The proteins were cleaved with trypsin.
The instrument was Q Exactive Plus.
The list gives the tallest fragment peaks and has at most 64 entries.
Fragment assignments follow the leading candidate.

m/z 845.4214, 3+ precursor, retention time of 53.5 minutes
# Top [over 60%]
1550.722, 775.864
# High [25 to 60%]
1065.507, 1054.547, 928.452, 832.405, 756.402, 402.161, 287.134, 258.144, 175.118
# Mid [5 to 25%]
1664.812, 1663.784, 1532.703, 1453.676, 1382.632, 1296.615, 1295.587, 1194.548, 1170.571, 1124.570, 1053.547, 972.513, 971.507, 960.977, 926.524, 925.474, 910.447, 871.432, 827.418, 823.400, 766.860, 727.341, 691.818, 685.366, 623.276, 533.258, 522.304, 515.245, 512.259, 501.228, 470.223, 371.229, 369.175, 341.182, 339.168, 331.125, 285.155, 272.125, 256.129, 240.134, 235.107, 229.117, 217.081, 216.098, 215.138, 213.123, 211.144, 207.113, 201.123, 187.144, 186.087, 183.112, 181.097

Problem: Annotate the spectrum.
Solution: 175.118 is y1 +R | 522.304 is y4 +YLA | 685.366 is y5 +Y | 756.402 is y6 +A | 871.432 is y7 +D | 928.452 is y8 +G | 1065.507 is y9 +H | 533.258 is y9^2 | 1194.548 is y10 +E | 1295.587 is y11 +T | 1382.632 is y12 +S | 691.818 is y12^2 | 1453.676 is y13 +A | 727.341 is y13^2 | 1550.722 is y14 +P | 775.864 is y14^2 | 1663.784 is y15 +L | 910.447 is y17^2 +GV | 960.977 is y18^2 +T | 229.117 is b2 +ID | 515.245 is b5 +TNA | 832.405 is b17^2 | 1532.703 is y14-18 | 766.860 is y14-18^2 | 823.400 is b17-18^2 | 201.123 is a2 | 186.087 is internal NA | 207.113 is internal AY-28 | 211.144 is internal LP | 216.098 is internal TN | 217.081 is internal DT | 235.107 is internal AY | 240.134 is internal VTG-18 | 256.129 is internal PAS | 258.144 is internal VTG | 285.155 is internal NAV | 287.134 is internal TNA | 331.125 is internal DTN | 371.229 is internal TGVL | 402.161 is internal DTNA | 623.276 is internal PASTEH

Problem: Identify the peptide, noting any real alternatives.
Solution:
  IDTNAVTGVLPASTEHGDAYYLAR, probability 99%

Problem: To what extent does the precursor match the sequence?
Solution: The calculated m/z is 845.4222, so the error is -1.0 ppm.